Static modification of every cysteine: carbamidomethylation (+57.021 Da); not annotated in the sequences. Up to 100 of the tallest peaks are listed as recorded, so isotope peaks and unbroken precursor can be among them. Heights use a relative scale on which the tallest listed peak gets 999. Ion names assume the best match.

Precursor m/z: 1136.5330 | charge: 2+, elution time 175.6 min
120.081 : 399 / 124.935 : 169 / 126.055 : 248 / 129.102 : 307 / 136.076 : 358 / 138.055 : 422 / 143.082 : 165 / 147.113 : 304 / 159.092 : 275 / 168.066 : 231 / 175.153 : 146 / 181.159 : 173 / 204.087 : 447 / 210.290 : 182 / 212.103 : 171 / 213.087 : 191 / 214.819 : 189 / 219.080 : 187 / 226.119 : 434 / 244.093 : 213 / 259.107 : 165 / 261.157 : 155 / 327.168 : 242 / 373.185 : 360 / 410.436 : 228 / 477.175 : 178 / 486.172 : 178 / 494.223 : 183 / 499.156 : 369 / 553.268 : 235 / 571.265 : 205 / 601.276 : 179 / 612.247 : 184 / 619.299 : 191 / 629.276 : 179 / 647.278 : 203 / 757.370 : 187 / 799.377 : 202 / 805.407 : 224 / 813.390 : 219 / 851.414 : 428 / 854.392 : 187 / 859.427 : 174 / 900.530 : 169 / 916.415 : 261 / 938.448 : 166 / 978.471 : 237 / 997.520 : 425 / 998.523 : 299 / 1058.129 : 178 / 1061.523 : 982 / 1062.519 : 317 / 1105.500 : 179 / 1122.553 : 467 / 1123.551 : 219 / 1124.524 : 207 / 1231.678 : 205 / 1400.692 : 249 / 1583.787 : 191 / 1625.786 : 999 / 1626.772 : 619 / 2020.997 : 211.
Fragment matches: y14 (1625.786), y10 (1122.553), y7 (851.414), imm F (120.081), PQF internal (373.185), y1-H2O (129.102), y1 (147.113), y12 (1400.692), y10-NH3++ (553.268), y14++ (813.390), y10 isotope (1123.551), b7 (647.278), b2 (219.080), b9-H2O (854.392), b7-H2O (629.276), b5 (477.175)
Top hit: SMGNSGLPQFMGTIFEAVQ[Deamidated]EK (80%)
Neutral mass: 2271.051 Da

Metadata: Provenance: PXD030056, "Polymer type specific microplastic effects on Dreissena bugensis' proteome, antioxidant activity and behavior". The sample was prepared from Dreissena rostriformis bugensis. Conditions of this sample: material: digestive gland. The digesting enzyme was trypsin. Analysis was carried out on Q Exactive HF-X.